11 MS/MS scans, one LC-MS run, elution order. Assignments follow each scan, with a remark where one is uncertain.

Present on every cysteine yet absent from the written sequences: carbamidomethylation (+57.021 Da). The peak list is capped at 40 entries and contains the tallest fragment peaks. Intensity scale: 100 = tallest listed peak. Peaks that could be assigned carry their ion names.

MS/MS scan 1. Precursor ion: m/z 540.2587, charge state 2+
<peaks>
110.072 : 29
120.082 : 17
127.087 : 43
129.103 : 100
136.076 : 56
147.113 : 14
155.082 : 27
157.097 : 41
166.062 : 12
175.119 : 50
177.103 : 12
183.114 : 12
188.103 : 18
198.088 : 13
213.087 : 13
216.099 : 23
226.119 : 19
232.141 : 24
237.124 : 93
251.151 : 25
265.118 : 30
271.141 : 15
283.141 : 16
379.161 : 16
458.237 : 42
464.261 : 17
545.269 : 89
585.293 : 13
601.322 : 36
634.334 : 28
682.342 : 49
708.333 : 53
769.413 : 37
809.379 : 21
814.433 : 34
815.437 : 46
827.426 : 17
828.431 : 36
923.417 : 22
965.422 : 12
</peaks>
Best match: none found
Observed mass: 1078.503 Da

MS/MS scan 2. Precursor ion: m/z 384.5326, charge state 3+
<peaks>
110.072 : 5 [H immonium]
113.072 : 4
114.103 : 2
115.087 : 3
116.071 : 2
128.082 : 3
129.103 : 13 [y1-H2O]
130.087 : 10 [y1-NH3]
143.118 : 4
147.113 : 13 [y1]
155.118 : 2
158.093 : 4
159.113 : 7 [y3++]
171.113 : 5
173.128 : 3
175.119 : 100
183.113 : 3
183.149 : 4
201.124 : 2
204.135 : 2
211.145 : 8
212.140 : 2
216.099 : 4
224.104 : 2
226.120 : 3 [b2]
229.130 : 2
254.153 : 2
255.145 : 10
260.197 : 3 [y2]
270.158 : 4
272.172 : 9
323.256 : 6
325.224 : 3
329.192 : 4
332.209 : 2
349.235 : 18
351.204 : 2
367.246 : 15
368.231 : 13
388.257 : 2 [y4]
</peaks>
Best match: PQQTGDHAGIK (0.65); alternatively something else (0.35)
Observed mass: 1150.576 Da

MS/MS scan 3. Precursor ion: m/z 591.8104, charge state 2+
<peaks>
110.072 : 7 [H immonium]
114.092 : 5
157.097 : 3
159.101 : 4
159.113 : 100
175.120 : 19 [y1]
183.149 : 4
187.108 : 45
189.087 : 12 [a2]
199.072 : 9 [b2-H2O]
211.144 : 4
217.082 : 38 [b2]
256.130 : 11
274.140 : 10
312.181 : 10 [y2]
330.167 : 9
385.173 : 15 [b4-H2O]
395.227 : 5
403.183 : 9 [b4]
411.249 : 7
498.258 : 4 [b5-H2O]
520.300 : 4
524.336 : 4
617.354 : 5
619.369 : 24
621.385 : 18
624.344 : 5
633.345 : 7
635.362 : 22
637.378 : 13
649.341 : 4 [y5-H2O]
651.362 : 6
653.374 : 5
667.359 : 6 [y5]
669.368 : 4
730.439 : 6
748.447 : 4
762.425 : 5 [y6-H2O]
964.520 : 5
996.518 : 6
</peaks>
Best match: DTVSIIP(+15.99)EHR (0.65); alternatively DTVSIIPEH(+15.99)R (0.05); alternatively something else (0.30)
Observed mass: 1181.606 Da

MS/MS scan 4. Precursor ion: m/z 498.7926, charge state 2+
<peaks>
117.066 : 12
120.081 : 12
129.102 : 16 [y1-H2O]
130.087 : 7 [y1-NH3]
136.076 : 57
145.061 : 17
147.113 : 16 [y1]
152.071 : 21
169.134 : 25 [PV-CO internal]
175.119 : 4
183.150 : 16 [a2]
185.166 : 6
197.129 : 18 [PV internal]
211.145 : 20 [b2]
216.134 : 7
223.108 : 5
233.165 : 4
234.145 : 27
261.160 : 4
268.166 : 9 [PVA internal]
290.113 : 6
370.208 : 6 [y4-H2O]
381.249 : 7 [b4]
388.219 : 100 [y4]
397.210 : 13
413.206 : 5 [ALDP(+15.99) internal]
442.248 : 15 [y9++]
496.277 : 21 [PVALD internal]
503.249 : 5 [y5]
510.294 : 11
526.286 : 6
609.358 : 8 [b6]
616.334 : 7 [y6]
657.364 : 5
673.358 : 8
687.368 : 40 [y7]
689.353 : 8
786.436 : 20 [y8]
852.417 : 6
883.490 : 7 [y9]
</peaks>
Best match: LPVALDP(+15.99)GAK (0.55); alternatively something else (0.45)
Observed mass: 995.571 Da

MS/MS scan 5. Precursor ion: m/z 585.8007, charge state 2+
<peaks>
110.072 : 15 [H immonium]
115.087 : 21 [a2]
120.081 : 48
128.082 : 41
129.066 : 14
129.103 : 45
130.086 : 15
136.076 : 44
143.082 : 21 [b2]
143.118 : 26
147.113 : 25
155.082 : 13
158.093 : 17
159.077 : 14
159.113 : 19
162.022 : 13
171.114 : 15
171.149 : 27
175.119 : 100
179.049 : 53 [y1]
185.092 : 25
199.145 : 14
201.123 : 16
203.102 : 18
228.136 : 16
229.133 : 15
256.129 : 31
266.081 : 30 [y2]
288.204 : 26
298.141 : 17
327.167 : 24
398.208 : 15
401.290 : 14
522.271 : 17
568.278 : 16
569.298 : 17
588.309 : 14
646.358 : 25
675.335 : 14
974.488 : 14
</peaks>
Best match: AAGIIHLGATSC (0.45); alternatively something else (0.55)
Observed mass: 1169.587 Da

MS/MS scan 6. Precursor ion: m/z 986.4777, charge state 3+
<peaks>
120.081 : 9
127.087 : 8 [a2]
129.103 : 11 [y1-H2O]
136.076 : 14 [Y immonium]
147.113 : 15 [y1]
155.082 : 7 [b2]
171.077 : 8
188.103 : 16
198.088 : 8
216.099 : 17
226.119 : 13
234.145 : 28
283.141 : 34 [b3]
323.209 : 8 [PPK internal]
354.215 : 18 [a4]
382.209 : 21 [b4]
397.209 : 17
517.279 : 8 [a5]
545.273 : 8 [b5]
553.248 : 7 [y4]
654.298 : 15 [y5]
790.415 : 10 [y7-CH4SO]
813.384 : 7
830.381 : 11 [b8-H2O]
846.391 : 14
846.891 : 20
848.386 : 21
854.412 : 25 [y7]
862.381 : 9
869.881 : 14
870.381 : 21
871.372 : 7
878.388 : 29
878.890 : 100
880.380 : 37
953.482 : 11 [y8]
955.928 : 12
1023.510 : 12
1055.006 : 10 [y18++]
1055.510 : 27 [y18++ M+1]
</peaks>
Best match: GPQVYTMAPPKEEMTQSQVSITCM(+15.99)VK picked at isotope +1 (0.90)
Modified residues: oxidation on M24
Backbone bonds with an ion: 10 of 25
Observed mass: 2956.411 Da (M+1 peak)
Order not shown by the fragments: G1-P2, T6-A8, P9-Q18, S20-I21, C23-V25

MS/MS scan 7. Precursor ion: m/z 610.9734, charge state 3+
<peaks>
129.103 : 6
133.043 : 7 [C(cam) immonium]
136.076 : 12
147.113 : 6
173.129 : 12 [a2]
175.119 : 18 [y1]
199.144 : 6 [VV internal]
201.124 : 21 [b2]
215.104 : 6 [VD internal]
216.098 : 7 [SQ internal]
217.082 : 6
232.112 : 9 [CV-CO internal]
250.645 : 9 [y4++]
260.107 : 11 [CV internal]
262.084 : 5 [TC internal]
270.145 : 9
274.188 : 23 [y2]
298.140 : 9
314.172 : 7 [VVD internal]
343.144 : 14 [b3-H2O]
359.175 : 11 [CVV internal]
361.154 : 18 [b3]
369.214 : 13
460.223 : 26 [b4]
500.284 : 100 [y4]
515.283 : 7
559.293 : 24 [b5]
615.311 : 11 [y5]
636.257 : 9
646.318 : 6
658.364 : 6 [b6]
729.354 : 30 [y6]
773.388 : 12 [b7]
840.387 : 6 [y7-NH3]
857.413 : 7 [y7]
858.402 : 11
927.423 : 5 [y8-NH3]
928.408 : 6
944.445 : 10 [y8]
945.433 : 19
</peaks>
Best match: VTCVVVDISQNDPEVR picked at isotope +1 (0.80); alternatively VTCVVVDISQ(+0.98)NDPEVR (0.10)
Observed mass: 1829.898 Da (M+1 peak)

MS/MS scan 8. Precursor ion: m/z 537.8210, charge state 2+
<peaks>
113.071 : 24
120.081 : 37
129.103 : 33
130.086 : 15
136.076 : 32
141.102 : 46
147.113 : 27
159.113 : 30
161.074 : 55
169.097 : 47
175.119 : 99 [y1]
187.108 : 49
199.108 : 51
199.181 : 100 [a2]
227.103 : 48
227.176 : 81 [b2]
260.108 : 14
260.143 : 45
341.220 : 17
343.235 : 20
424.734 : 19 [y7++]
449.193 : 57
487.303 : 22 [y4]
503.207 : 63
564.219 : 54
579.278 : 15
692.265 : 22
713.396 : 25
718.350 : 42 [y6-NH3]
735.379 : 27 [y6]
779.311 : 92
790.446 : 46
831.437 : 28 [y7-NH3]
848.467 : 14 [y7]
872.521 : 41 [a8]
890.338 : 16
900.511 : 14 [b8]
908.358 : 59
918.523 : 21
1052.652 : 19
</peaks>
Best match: LILPELQAR with a sodium ion in place of a proton (+21.982 Da); the site is not settled (0.90)
Protein match: Stimulator of interferon genes protein (STING1, Q86WV6)
Residues: 170-178
Observed mass: 1073.627 Da

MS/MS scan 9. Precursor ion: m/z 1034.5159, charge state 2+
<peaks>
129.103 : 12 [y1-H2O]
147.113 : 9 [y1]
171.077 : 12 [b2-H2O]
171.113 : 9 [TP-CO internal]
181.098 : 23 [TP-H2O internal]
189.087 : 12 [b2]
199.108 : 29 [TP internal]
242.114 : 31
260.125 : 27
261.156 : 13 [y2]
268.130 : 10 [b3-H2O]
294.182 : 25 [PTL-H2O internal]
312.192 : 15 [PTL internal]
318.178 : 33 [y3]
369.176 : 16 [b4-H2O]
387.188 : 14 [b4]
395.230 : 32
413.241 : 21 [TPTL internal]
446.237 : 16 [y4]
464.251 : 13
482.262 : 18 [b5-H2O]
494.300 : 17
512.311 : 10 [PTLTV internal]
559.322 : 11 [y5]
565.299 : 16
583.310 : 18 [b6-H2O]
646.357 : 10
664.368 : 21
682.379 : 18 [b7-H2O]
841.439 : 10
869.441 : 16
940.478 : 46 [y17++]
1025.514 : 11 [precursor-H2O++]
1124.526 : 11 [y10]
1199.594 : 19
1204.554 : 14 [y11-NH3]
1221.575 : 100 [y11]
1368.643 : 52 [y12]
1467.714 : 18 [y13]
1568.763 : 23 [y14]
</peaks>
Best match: STPTLTVFPPSTEELQGNK with a sodium ion in place of a proton (+21.982 Da) (unlocalised) (0.90)
Observed mass: 2067.017 Da

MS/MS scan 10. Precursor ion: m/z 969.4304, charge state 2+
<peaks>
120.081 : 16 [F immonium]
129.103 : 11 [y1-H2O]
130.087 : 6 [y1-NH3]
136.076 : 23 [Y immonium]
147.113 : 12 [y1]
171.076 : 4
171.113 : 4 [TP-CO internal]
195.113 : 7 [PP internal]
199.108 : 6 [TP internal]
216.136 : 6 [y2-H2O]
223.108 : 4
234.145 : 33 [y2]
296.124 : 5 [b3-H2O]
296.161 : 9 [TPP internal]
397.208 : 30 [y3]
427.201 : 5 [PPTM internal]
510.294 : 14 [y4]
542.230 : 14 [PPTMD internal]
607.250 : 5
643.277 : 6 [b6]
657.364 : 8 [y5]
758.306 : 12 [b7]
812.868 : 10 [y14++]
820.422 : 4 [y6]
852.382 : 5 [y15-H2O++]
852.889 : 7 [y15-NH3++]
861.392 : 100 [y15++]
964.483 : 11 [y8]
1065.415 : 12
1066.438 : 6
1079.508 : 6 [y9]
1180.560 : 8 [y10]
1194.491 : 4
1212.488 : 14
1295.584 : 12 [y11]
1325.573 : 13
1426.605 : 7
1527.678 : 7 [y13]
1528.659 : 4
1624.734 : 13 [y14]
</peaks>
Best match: N(+0.98)TPPTMDTDGSYFLYSK (0.98)
Modified residues: deamidation on N1
Error: +3.2 ppm
Backbone bonds with an ion: 13 of 16
Observed mass: 1936.846 Da
Order not shown by the fragments: N1-T2, T5-M6, G10-S11

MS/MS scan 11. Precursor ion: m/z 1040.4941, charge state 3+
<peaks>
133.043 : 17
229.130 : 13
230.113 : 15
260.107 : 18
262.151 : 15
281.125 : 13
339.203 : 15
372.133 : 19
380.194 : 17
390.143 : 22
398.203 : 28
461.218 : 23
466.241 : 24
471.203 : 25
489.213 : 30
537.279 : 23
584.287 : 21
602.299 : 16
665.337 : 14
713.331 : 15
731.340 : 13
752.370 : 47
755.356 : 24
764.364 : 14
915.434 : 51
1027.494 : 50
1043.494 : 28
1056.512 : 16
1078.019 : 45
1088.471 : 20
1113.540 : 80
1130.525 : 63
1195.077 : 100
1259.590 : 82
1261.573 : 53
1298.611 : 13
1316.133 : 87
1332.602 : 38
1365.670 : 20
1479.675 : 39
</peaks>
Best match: no peptide assigned
Observed mass: 3118.460 Da

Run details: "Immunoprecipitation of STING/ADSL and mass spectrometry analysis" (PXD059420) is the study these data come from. The material is from Homo sapiens. The study looks for proteins that interact with STING under hypoxia in a breast cancer cell line, using anti-Flag immunoprecipitation of Flag-STING followed by gel separation and LC-MS/MS. It also maps phosphorylation of purified ADSL by IKKβ in an in vitro kinase assay. Anti-Flag immunoprecipitation with Flag peptide elution, SDS-PAGE with Coomassie staining, in-gel trypsin digestion (GluC for the kinase assay), LC-MS/MS on an Orbitrap Elite. The sample: strain: BT-549; material: cells; genotype: Flag-STING expression; treatment: anti-Flag immunoprecipitation. Enzymatic digestion was performed using trypsin. The measurements used LTQ Orbitrap Elite as the mass spectrometer and HCD for fragmentation.